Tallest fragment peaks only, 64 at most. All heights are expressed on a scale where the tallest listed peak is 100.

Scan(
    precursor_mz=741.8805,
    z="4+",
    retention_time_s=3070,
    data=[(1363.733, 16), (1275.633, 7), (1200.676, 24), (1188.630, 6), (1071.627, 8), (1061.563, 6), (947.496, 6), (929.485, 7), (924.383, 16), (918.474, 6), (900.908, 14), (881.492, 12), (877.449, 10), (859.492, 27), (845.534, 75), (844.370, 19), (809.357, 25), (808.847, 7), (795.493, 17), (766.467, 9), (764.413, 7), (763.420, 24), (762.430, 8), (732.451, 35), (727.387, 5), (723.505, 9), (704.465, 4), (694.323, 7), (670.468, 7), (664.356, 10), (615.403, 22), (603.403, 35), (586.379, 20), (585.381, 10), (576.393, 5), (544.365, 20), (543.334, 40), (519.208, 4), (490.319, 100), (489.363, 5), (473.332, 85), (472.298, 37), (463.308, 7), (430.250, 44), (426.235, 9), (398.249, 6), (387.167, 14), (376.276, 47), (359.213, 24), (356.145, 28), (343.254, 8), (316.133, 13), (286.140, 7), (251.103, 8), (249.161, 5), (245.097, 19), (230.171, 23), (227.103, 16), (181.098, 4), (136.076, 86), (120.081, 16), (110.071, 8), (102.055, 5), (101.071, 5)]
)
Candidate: (tmt)-ELAC(triox)DDPETEHVALIAVDYLNK(tmt)
Probability: 90%
Modifications: a TMT 6/10/11-plex tag on the N-terminus, trioxidation on C4 and a TMT 6/10/11-plex tag on K22
Elemental formula: C123[13C]8H208N28[15N]2O45S
Theoretical neutral mass: 2963.4840 Da
Error: +3.0 ppm
Matched intensity: 46%
Backbone bonds with an ion: 14 of 21
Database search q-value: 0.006
Protein: Alpha-2-HS-glycoprotein (Ahsg, P24090)
Residues: 29-50
Residues the ladder does not order: P7-V12, I15-V17
Assignments:
E immonium: 102.055
H immonium: 110.071
Y immonium: 136.076
int(PE): 227.103
cleaved tag: 230.171
int(AVD): 286.140
b1: 359.213
y1: 376.276
b2: 472.298
y2: 490.319
b3: 543.334
y3-NH3: 586.379
y3: 603.403
b4: 694.323
y4: 766.467
b12(2+): 808.847
b5: 809.357
b13(2+): 844.370
y5: 881.492
b14(2+): 900.908
b6: 924.383

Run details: The sample comes from Rattus norvegicus. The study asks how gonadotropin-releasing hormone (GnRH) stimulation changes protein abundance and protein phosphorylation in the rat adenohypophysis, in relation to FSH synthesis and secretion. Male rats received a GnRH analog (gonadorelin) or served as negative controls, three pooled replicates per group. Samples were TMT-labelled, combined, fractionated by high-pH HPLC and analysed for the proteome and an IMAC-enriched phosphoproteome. Recorded for this sample: material: adenohypophysis; multiplexed conditions: negative control and GnRH (gonadorelin) treated. Enzyme used for proteolysis: trypsin. The measurements used Q Exactive HF as the mass spectrometer and HCD for fragmentation.